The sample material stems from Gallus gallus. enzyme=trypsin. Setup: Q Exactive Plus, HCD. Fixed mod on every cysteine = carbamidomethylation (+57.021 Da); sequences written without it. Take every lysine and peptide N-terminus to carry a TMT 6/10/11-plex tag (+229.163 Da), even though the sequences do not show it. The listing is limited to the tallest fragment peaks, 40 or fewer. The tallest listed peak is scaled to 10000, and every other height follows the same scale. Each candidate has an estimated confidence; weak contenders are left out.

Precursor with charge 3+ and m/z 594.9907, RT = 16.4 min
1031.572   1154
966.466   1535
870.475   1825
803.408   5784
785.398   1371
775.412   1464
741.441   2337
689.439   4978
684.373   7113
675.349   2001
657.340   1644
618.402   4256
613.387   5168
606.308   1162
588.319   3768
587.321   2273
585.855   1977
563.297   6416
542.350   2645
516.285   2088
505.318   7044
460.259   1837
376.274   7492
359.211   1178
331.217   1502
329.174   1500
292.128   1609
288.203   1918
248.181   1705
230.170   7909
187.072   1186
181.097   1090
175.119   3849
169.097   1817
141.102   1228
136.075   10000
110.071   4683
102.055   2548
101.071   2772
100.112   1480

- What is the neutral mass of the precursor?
  Using (m/z − 1.00728) × 3, the mass is 1781.950 Da.

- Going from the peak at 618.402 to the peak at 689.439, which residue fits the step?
  The distance between the peaks is 71.037, which fits the residue mass of alanine (A), 71.037.

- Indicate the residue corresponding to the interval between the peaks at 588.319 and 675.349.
  Observed difference: 87.030. Matching residue: serine (S). Residue mass: 87.032.

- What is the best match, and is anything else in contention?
  ETQSQYQALEK (confidence 99%)

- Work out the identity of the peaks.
  376.274 is y1 | 505.318 is y2 | 618.402 is y3 | 689.439 is y4 | 359.211 is b1 | 460.259 is b2 | 588.319 is b3 | 675.349 is b4 | 803.408 is b5 | 966.466 is b6 | 657.340 is b4-H2O | 785.398 is b5-H2O | 331.217 is a1 | 775.412 is a5 | 292.128 is internal-QY | 101.071 is immonium Q | 102.055 is immonium E | 136.075 is immonium Y | 230.170 is cleaved tag

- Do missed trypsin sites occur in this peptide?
  Missed sites: 0.

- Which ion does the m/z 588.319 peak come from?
  m/z 588.319 is identified as b3, representing the first 3 residues (ETQ), charge 1+.

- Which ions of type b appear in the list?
  b1, b2, b3, b4, b5 and b6.

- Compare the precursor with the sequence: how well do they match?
  m/z (calc) = 594.9928; error = -3.5 ppm.